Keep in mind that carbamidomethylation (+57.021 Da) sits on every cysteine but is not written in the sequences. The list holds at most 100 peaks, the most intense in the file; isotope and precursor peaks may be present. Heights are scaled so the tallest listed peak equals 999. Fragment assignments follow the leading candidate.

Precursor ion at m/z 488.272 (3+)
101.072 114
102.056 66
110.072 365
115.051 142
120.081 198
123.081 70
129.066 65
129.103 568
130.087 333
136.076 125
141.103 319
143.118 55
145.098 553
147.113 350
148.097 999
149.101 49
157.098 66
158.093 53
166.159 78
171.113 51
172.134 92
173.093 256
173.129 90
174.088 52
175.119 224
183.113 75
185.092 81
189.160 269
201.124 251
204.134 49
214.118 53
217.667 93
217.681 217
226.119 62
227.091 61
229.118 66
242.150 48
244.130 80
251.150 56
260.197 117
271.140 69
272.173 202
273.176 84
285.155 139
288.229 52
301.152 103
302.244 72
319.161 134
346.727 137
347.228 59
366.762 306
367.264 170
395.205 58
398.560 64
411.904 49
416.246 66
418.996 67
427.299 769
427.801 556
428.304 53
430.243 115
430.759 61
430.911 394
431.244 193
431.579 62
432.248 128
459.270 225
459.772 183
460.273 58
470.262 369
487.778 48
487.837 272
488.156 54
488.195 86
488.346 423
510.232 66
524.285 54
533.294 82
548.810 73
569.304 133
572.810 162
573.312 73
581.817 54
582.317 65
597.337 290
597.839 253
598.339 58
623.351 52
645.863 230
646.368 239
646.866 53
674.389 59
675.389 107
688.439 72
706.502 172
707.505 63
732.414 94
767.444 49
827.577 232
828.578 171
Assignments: 147.113 y1 +K; 319.161 y3 +GD; 569.304 y5 +HL; 285.155 y5++; 767.444 y7 +VV; 548.810 y9++ +SK(+114.04); 597.337 y10++ +P; 398.560 y10+++; 645.863 y11++ +P; 430.911 y11+++; 173.093 b2 +TA; 129.103 y1-H2O; 130.087 y1-NH3; 244.130 y2-H2O; 301.152 y3-H2O; 145.098 a2; 242.150 a3; 524.285 PPSK(+114.04) internal; 623.351 PPSK(+114.04)V internal; 110.072 imm H; 431.244 y11+++ 13C; 431.579 y11+++ 13C2; 597.839 y10++ 13C; 598.339 y10++ 13C2; 646.368 y11++ 13C; 646.866 y11++ 13C2
Best candidate: TAPPSK(+114.04)VVHLGDK, 0.99
Mods: a diglycine remnant of ubiquitin on K6
Formula: C64H107N19O20
Matched intensity: 33%
Bonds covered: 7 of 12
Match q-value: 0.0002
Order not fixed by the main ion series: T1-A2, S5-K6, H9-L10, G11-D12

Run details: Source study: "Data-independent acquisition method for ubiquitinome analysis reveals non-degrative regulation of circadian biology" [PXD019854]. This sample is of Homo sapiens origin. Recorded for this sample: strain: U2OS; material: cells; treatment: MG132 (proteasome inhibitor); dose: 10 µM; time: 4 h; medium: DMEM with 10% fetal bovine serum; extract: diGly (K-ε-GG) antibody enrichment; fraction: pool P1. Proteins were digested with trypsin. The fragmentation method was HCD, and the measurements were made on Q Exactive.